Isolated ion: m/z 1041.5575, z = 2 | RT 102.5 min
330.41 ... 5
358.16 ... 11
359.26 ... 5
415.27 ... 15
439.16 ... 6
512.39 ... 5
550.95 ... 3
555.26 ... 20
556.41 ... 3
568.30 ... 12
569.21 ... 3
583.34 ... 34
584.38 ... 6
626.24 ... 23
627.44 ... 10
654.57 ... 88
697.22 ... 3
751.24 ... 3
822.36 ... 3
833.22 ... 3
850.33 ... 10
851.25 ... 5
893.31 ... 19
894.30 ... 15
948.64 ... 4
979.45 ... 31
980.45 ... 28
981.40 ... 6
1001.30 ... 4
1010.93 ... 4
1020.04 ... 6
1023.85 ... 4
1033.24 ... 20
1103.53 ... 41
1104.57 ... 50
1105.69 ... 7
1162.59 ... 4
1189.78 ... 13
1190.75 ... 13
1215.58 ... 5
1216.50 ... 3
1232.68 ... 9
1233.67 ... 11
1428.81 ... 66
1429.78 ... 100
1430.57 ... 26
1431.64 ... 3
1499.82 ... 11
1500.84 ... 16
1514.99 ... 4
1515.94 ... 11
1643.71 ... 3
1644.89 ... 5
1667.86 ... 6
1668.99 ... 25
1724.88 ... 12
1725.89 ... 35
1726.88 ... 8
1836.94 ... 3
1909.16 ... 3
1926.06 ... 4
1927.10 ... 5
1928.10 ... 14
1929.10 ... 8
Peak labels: y_3 +YTR (439.16); y_4 +E (568.30); y_5 +E (697.22); y_7 +PV (893.31); y_9 +PL (1103.53); y_10 +E (1232.68); y_12 +PV (1428.81); y_13 +A (1499.82); y_15 +PA (1667.86); y_16 +G (1724.88); b_1 +(+229.16)-Q (358.16); b_2 +G (415.27); b_3 +P (512.39); b_4 +A (583.34); b_5 +A (654.57); b_7 +PV (850.33); b_8 +E (979.45); b_10 +PL (1189.78); b_13 +PVE (1514.99); y_10-NH3 (1215.58); a_4 (555.26); y_4 isotope (569.21); b_4 isotope (584.38); b_7 isotope (851.25); y_10-NH3 isotope (1216.50)
Proposed sequence: (+229.16)-QGPAAPVEPLPVEEYTR 99%
Modified residues: a TMT 6/10/11-plex tag on the N-terminus
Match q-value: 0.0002
Protein match: Narbonolide/10-deoxymethynolide synthase PikA1 (PAPYR_8948, A0ABQ8U9J5)
Location: 3888-3904

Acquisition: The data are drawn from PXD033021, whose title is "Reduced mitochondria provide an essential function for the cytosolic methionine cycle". The sample is from Paratrimastix pyriformis. Experimental condition: material: cells; tmt channels: differential centrifugation subcellular fractions (LOPIT). Digestion protease: trypsin. Run on Orbitrap Fusion, fragmented with CID. Fragment masses are of low resolution, good to about 0.5 m/z.